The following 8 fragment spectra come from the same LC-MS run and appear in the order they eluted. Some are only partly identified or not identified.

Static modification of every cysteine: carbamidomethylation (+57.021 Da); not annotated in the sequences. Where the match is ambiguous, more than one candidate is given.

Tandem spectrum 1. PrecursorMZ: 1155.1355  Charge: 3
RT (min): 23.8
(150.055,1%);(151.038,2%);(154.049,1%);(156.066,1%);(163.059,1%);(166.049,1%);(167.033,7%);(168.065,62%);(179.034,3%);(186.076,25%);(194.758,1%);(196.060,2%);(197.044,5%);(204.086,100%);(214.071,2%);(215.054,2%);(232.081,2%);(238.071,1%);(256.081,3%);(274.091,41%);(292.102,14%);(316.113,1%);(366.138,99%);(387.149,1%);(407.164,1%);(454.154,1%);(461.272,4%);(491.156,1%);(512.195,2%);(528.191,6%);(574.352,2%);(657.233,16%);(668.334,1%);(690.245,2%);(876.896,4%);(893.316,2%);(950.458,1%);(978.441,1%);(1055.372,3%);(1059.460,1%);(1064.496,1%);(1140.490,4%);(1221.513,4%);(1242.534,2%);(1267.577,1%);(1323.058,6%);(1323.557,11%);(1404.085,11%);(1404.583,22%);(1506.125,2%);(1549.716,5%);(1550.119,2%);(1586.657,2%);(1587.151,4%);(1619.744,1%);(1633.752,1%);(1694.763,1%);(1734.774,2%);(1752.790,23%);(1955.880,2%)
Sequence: EDAAVNCTDISVQK plus an N-glycan near 1914 Da; its composition is open
Estimated probability: 90%
Annotation:
(150.055,1%) ?;(151.038,2%) ?;(154.049,1%) ?;(156.066,1%) ?;(163.059,1%) ?;(166.049,1%) ?;(167.033,7%) ?;(168.065,62%) oxonium HexNAc-2H2O;(179.034,3%) ?;(186.076,25%) oxonium HexNAc-H2O;(194.758,1%) ?;(196.060,2%) ?;(197.044,5%) ?;(204.086,100%) oxonium HexNAc;(214.071,2%) ?;(215.054,2%) ?;(232.081,2%) ?;(238.071,1%) ?;(256.081,3%) ?;(274.091,41%) oxonium NeuAc-H2O;(292.102,14%) oxonium NeuAc;(316.113,1%) b3+;(366.138,99%) oxonium HexHexNAc;(387.149,1%) b4+;(407.164,1%) ?;(454.154,1%) ?;(461.272,4%) y4+;(491.156,1%) internal-NCTD;(512.195,2%) ?;(528.191,6%) oxonium Hex2HexNAc;(574.352,2%) y5+;(657.233,16%) oxonium HexHexNAcNeuAc;(668.334,1%) ?;(690.245,2%) ?;(876.896,4%) Y1++;(893.316,2%) ?;(950.458,1%) y8+;(978.441,1%) Y2++;(1055.372,3%) ?;(1059.460,1%) Y3++;(1064.496,1%) y9+;(1140.490,4%) Y4++;(1221.513,4%) Y5++;(1242.534,2%) ?;(1267.577,1%) ?;(1323.058,6%) ?;(1323.557,11%) ?;(1404.085,11%) ?;(1404.583,22%) ?;(1506.125,2%) ?;(1549.716,5%) Y0+;(1550.119,2%) ?;(1586.657,2%) ?;(1587.151,4%) ?;(1619.744,1%) ?;(1633.752,1%) ?;(1694.763,1%) ?;(1734.774,2%) ?;(1752.790,23%) Y1+;(1955.880,2%) Y2+

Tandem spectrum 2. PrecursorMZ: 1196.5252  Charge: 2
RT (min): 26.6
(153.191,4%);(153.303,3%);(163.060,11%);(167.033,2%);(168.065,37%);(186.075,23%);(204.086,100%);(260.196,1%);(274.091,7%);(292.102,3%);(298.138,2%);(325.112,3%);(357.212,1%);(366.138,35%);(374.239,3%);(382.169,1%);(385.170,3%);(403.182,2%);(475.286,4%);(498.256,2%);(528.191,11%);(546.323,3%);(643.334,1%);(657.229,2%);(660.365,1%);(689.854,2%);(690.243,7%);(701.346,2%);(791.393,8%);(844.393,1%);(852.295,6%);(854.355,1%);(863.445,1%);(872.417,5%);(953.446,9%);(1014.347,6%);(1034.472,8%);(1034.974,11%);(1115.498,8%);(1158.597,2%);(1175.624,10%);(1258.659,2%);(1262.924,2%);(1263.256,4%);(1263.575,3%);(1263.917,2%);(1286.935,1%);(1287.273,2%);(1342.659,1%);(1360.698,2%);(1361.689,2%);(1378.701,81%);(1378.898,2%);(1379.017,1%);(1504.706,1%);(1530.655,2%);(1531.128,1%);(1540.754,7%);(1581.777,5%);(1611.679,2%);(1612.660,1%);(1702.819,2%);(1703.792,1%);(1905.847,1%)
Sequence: DSLSINATNIK, glycosylated (about 1216 Da of glycan, composition uncertain)
Estimated probability: 90%
Annotation:
(153.191,4%) ?;(153.303,3%) ?;(163.060,11%) ?;(167.033,2%) ?;(168.065,37%) oxonium HexNAc-2H2O;(186.075,23%) oxonium HexNAc-H2O;(204.086,100%) oxonium HexNAc;(260.196,1%) y2+;(274.091,7%) ?;(292.102,3%) ?;(298.138,2%) b3-H2O+;(325.112,3%) ?;(357.212,1%) y3-NH3+;(366.138,35%) oxonium HexHexNAc;(374.239,3%) y3+;(382.169,1%) ?;(385.170,3%) b4-H2O+;(403.182,2%) b4+;(475.286,4%) y4+;(498.256,2%) b5-H2O+;(528.191,11%) oxonium Hex2HexNAc;(546.323,3%) y5+;(643.334,1%) y6-NH3+;(657.229,2%) ?;(660.365,1%) y6+;(689.854,2%) Y1++;(690.243,7%) ?;(701.346,2%) b7+;(791.393,8%) Y2++;(844.393,1%) ?;(852.295,6%) ?;(854.355,1%) ?;(863.445,1%) ?;(872.417,5%) Y3++;(953.446,9%) Y4++;(1014.347,6%) ?;(1034.472,8%) Y5++;(1034.974,11%) Y5++ M+1;(1115.498,8%) ?;(1158.597,2%) ?;(1175.624,10%) Y0+;(1258.659,2%) ?;(1262.924,2%) ?;(1263.256,4%) ?;(1263.575,3%) ?;(1263.917,2%) ?;(1286.935,1%) ?;(1287.273,2%) ?;(1342.659,1%) ?;(1360.698,2%) ?;(1361.689,2%) ?;(1378.701,81%) Y1+;(1378.898,2%) ?;(1379.017,1%) ?;(1504.706,1%) ?;(1530.655,2%) ?;(1531.128,1%) ?;(1540.754,7%) ?;(1581.777,5%) Y2+;(1611.679,2%) ?;(1612.660,1%) ?;(1702.819,2%) ?;(1703.792,1%) ?;(1905.847,1%) ?

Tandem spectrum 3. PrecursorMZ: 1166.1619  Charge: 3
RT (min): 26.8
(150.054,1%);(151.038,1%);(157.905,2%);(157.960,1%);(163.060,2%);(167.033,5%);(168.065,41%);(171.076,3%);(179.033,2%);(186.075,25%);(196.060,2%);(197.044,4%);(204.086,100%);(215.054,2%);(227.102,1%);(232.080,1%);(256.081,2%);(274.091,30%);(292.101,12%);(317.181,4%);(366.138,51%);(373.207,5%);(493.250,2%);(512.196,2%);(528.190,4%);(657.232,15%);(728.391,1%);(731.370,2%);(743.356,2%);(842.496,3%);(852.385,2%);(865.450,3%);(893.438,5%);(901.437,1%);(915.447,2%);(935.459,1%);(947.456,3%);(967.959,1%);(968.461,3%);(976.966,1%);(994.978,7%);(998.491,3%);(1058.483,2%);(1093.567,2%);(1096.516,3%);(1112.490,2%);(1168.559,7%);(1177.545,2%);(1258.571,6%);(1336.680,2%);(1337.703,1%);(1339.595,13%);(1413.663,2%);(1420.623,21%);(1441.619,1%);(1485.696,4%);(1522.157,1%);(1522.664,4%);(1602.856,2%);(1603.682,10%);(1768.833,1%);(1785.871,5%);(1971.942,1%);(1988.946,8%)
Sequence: NSTFGSVEVHNLQPEK carrying about 1711 Da of N-glycan of unsettled composition
Estimated probability: 90%
Annotation:
(150.054,1%) ?;(151.038,1%) ?;(157.905,2%) ?;(157.960,1%) ?;(163.060,2%) ?;(167.033,5%) ?;(168.065,41%) oxonium HexNAc-2H2O;(171.076,3%) ?;(179.033,2%) ?;(186.075,25%) oxonium HexNAc-H2O;(196.060,2%) ?;(197.044,4%) ?;(204.086,100%) oxonium HexNAc;(215.054,2%) ?;(227.102,1%) internal-PE;(232.080,1%) ?;(256.081,2%) ?;(274.091,30%) oxonium NeuAc-H2O;(292.101,12%) oxonium NeuAc;(317.181,4%) ?;(366.138,51%) oxonium HexHexNAc;(373.207,5%) y3+;(493.250,2%) internal-HNLQ;(512.196,2%) ?;(528.190,4%) oxonium Hex2HexNAc;(657.232,15%) oxonium HexHexNAcNeuAc;(728.391,1%) y6+;(731.370,2%) ?;(743.356,2%) ?;(842.496,3%) ?;(852.385,2%) ?;(865.450,3%) y7+;(893.438,5%) Y0++;(901.437,1%) ?;(915.447,2%) ?;(935.459,1%) ?;(947.456,3%) ?;(967.959,1%) ?;(968.461,3%) ?;(976.966,1%) ?;(994.978,7%) Y1++;(998.491,3%) ?;(1058.483,2%) b10+;(1093.567,2%) y9+;(1096.516,3%) Y2++;(1112.490,2%) ?;(1168.559,7%) ?;(1177.545,2%) Y3++;(1258.571,6%) Y4++;(1336.680,2%) y12+;(1337.703,1%) ?;(1339.595,13%) Y5++;(1413.663,2%) b13+;(1420.623,21%) ?;(1441.619,1%) ?;(1485.696,4%) ?;(1522.157,1%) ?;(1522.664,4%) ?;(1602.856,2%) ?;(1603.682,10%) ?;(1768.833,1%) ?;(1785.871,5%) Y0+;(1971.942,1%) ?;(1988.946,8%) Y1+

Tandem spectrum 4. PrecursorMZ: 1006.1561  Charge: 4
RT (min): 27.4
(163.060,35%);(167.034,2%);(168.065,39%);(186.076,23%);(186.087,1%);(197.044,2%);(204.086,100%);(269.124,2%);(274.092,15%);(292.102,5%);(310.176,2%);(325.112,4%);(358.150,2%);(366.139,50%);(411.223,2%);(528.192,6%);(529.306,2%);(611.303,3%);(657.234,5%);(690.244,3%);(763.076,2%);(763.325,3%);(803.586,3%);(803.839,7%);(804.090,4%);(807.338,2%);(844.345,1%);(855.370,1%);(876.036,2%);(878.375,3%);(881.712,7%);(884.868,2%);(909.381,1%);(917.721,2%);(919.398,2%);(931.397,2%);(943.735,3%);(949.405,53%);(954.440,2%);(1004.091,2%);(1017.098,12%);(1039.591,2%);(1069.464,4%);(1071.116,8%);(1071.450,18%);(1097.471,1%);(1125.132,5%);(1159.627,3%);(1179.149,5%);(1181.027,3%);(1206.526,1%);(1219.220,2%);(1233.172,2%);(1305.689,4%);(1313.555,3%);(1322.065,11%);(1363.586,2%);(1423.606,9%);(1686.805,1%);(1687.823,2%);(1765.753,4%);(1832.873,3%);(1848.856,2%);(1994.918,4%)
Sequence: NATYGHYAPGEEFHDVEDAETYK with an N-glycan of about 1378 Da, composition not settled
Estimated probability: 90%
Annotation:
(163.060,35%) ?;(167.034,2%) ?;(168.065,39%) oxonium HexNAc-2H2O;(186.076,23%) oxonium HexNAc-H2O;(186.087,1%) b2+;(197.044,2%) ?;(204.086,100%) oxonium HexNAc;(269.124,2%) b3-H2O+;(274.092,15%) ?;(292.102,5%) ?;(310.176,2%) y2+;(325.112,4%) ?;(358.150,2%) internal-YGH;(366.139,50%) oxonium HexHexNAc;(411.223,2%) y3+;(528.192,6%) oxonium Hex2HexNAc;(529.306,2%) ?;(611.303,3%) y5+;(657.234,5%) ?;(690.244,3%) ?;(763.076,2%) Y2++++;(763.325,3%) Y2++++ M+1;(803.586,3%) Y3++++;(803.839,7%) Y3++++ M+1;(804.090,4%) Y3++++ M+2;(807.338,2%) b7+;(844.345,1%) ?;(855.370,1%) y7+;(876.036,2%) ?;(878.375,3%) b8+;(881.712,7%) Y0+++;(884.868,2%) ?;(909.381,1%) ?;(917.721,2%) ?;(919.398,2%) ?;(931.397,2%) ?;(943.735,3%) ?;(949.405,53%) Y1+++;(954.440,2%) y8+;(1004.091,2%) ?;(1017.098,12%) Y2+++;(1039.591,2%) ?;(1069.464,4%) y9+;(1071.116,8%) Y3+++;(1071.450,18%) Y3+++ M+1;(1097.471,1%) y19++;(1125.132,5%) Y4+++;(1159.627,3%) ?;(1179.149,5%) Y5+++;(1181.027,3%) ?;(1206.526,1%) y10+;(1219.220,2%) ?;(1233.172,2%) ?;(1305.689,4%) ?;(1313.555,3%) ?;(1322.065,11%) Y0++;(1363.586,2%) ?;(1423.606,9%) Y1++;(1686.805,1%) ?;(1687.823,2%) ?;(1765.753,4%) y15+;(1832.873,3%) ?;(1848.856,2%) ?;(1994.918,4%) ?

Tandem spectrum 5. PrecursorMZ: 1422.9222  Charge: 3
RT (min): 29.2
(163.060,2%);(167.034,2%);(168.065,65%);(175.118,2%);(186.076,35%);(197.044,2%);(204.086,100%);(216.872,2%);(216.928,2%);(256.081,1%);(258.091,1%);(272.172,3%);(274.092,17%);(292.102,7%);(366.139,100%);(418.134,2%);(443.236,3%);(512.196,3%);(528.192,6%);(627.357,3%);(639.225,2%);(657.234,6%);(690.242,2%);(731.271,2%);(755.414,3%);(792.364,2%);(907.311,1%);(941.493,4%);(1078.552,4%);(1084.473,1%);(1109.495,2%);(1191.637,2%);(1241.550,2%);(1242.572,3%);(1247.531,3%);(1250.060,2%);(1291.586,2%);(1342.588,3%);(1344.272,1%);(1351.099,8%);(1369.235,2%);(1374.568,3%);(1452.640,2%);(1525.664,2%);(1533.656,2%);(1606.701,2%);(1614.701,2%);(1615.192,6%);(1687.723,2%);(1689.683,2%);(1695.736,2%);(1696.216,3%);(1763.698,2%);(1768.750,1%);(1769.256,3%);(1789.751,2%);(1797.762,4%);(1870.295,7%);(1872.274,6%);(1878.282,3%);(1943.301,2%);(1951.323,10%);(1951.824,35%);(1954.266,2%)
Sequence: CSGDGLDSDGNQTLHWQAIGNPR carrying about 1769 Da of N-glycan of unsettled composition
Estimated probability: 90%
Annotation:
(163.060,2%) ?;(167.034,2%) ?;(168.065,65%) oxonium HexNAc-2H2O;(175.118,2%) y1+;(186.076,35%) oxonium HexNAc-H2O;(197.044,2%) ?;(204.086,100%) oxonium HexNAc;(216.872,2%) ?;(216.928,2%) ?;(256.081,1%) ?;(258.091,1%) ?;(272.172,3%) y2+;(274.092,17%) ?;(292.102,7%) ?;(366.139,100%) oxonium HexHexNAc;(418.134,2%) ?;(443.236,3%) y4+;(512.196,3%) oxonium HexHexNAcFuc;(528.192,6%) oxonium Hex2HexNAc;(627.357,3%) y6+;(639.225,2%) ?;(657.234,6%) ?;(690.242,2%) ?;(731.271,2%) ?;(755.414,3%) y7+;(792.364,2%) ?;(907.311,1%) b9+;(941.493,4%) y8+;(1078.552,4%) y9+;(1084.473,1%) ?;(1109.495,2%) ?;(1191.637,2%) y10+;(1241.550,2%) ?;(1242.572,3%) ?;(1247.531,3%) ?;(1250.060,2%) ?;(1291.586,2%) ?;(1342.588,3%) ?;(1344.272,1%) ?;(1351.099,8%) Y1++;(1369.235,2%) ?;(1374.568,3%) ?;(1452.640,2%) Y2++;(1525.664,2%) Y2+Fuc++;(1533.656,2%) Y3++;(1606.701,2%) ?;(1614.701,2%) Y4++;(1615.192,6%) Y4++ M+1;(1687.723,2%) ?;(1689.683,2%) ?;(1695.736,2%) ?;(1696.216,3%) ?;(1763.698,2%) ?;(1768.750,1%) ?;(1769.256,3%) ?;(1789.751,2%) ?;(1797.762,4%) ?;(1870.295,7%) ?;(1872.274,6%) ?;(1878.282,3%) ?;(1943.301,2%) ?;(1951.323,10%) ?;(1951.824,35%) ?;(1954.266,2%) ?

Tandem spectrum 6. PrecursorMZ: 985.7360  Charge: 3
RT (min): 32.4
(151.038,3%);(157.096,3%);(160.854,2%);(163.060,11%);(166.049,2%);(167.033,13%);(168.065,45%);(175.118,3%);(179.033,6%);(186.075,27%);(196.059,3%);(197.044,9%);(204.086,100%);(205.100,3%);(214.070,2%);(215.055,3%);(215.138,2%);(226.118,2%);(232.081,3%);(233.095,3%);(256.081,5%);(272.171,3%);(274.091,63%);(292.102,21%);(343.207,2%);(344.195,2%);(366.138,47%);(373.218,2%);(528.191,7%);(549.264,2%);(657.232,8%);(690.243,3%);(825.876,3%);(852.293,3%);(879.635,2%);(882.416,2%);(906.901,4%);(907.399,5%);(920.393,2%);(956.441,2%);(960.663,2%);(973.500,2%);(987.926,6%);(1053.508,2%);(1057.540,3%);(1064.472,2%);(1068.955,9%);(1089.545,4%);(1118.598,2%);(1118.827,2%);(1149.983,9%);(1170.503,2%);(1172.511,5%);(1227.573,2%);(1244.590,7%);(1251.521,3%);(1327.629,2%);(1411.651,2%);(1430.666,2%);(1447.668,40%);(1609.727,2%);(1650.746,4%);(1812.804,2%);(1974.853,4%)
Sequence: LTFYGN[+1710.5977]WSEK
Estimated probability: 90%
Calculated monoisotopic mass: 2954.1850 Da
Bond coverage: 3 of 9
Annotation:
(151.038,3%) ?;(157.096,3%) ?;(160.854,2%) ?;(163.060,11%) ?;(166.049,2%) ?;(167.033,13%) ?;(168.065,45%) oxonium HexNAc-2H2O;(175.118,3%) ?;(179.033,6%) ?;(186.075,27%) oxonium HexNAc-H2O;(196.059,3%) ?;(197.044,9%) ?;(204.086,100%) oxonium HexNAc;(205.100,3%) ?;(214.070,2%) ?;(215.055,3%) ?;(215.138,2%) b2+;(226.118,2%) ?;(232.081,3%) ?;(233.095,3%) ?;(256.081,5%) ?;(272.171,3%) ?;(274.091,63%) oxonium NeuAc-H2O;(292.102,21%) oxonium NeuAc;(343.207,2%) ?;(344.195,2%) b3-H2O+;(366.138,47%) oxonium HexHexNAc;(373.218,2%) ?;(528.191,7%) oxonium Hex2HexNAc;(549.264,2%) y4+;(657.232,8%) oxonium HexHexNAcNeuAc;(690.243,3%) ?;(825.876,3%) Y2++;(852.293,3%) ?;(879.635,2%) ?;(882.416,2%) b7+;(906.901,4%) Y3++;(907.399,5%) Y3++ M+1;(920.393,2%) ?;(956.441,2%) ?;(960.663,2%) ?;(973.500,2%) ?;(987.926,6%) Y4++;(1053.508,2%) ?;(1057.540,3%) ?;(1064.472,2%) ?;(1068.955,9%) Y5++;(1089.545,4%) ?;(1118.598,2%) ?;(1118.827,2%) ?;(1149.983,9%) ?;(1170.503,2%) ?;(1172.511,5%) ?;(1227.573,2%) ?;(1244.590,7%) Y0+;(1251.521,3%) ?;(1327.629,2%) ?;(1411.651,2%) ?;(1430.666,2%) ?;(1447.668,40%) Y1+;(1609.727,2%) ?;(1650.746,4%) Y2+;(1812.804,2%) Y3+;(1974.853,4%) Y4+

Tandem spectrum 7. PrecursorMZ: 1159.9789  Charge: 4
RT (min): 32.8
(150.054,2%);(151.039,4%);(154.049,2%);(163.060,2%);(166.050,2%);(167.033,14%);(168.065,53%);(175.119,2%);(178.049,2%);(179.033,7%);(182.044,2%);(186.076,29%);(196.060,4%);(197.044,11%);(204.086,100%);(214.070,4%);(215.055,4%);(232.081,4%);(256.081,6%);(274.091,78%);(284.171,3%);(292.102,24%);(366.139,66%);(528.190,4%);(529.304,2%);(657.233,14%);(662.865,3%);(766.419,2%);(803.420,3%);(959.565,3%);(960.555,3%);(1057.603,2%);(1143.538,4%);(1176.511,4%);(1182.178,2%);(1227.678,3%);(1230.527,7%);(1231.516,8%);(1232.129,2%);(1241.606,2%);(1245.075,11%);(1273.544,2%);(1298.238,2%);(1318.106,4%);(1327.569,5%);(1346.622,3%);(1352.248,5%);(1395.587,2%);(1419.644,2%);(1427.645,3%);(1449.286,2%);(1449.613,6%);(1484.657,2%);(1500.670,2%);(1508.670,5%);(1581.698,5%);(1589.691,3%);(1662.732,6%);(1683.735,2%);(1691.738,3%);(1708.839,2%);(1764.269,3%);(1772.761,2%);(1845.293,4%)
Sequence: unknown

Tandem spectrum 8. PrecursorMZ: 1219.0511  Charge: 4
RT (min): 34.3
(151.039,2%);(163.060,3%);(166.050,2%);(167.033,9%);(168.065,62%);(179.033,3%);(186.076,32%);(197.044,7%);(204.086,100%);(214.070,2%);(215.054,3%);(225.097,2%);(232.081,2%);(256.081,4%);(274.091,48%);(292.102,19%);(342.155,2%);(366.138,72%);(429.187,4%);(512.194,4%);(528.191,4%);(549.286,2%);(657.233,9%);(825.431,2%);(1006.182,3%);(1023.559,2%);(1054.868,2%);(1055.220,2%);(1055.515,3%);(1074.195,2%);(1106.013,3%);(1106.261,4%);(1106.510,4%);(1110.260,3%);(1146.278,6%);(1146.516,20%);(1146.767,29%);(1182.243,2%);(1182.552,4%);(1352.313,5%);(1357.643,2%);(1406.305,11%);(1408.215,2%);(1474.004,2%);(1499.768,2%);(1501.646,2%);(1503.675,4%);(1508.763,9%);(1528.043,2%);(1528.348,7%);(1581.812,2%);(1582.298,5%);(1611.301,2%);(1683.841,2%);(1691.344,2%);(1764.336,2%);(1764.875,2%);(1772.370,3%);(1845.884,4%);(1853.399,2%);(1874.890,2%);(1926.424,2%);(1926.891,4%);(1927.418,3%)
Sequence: FGHSPLVN[+2059.7349]LTGGLSHASDVVLYHQHK
Estimated probability: 90%
Calculated monoisotopic mass: 4872.1758 Da
Bond coverage: 5 of 25
Annotation:
(151.039,2%) ?;(163.060,3%) ?;(166.050,2%) ?;(167.033,9%) ?;(168.065,62%) oxonium HexNAc-2H2O;(179.033,3%) ?;(186.076,32%) oxonium HexNAc-H2O;(197.044,7%) ?;(204.086,100%) oxonium HexNAc;(214.070,2%) ?;(215.054,3%) ?;(225.097,2%) internal-HS;(232.081,2%) ?;(256.081,4%) ?;(274.091,48%) oxonium NeuAc-H2O;(292.102,19%) oxonium NeuAc;(342.155,2%) b3+;(366.138,72%) oxonium HexHexNAc;(429.187,4%) b4+;(512.194,4%) oxonium HexHexNAcFuc;(528.191,4%) oxonium Hex2HexNAc;(549.286,2%) y4+;(657.233,9%) oxonium HexHexNAcNeuAc;(825.431,2%) y6+;(1006.182,3%) Y1+++;(1023.559,2%) y8+;(1054.868,2%) Y1+Fuc+++;(1055.220,2%) ?;(1055.515,3%) ?;(1074.195,2%) ?;(1106.013,3%) ?;(1106.261,4%) ?;(1106.510,4%) ?;(1110.260,3%) ?;(1146.278,6%) ?;(1146.516,20%) ?;(1146.767,29%) ?;(1182.243,2%) ?;(1182.552,4%) ?;(1352.313,5%) ?;(1357.643,2%) ?;(1406.305,11%) ?;(1408.215,2%) ?;(1474.004,2%) ?;(1499.768,2%) b15-H2O+;(1501.646,2%) ?;(1503.675,4%) ?;(1508.763,9%) Y1++;(1528.043,2%) ?;(1528.348,7%) ?;(1581.812,2%) ?;(1582.298,5%) ?;(1611.301,2%) ?;(1683.841,2%) ?;(1691.344,2%) Y3++;(1764.336,2%) ?;(1764.875,2%) ?;(1772.370,3%) Y4++;(1845.884,4%) ?;(1853.399,2%) Y5++;(1874.890,2%) ?;(1926.424,2%) ?;(1926.891,4%) ?;(1927.418,3%) ?

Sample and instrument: Protease for the digest: trypsin. Tandem mass spectra were obtained by HCD.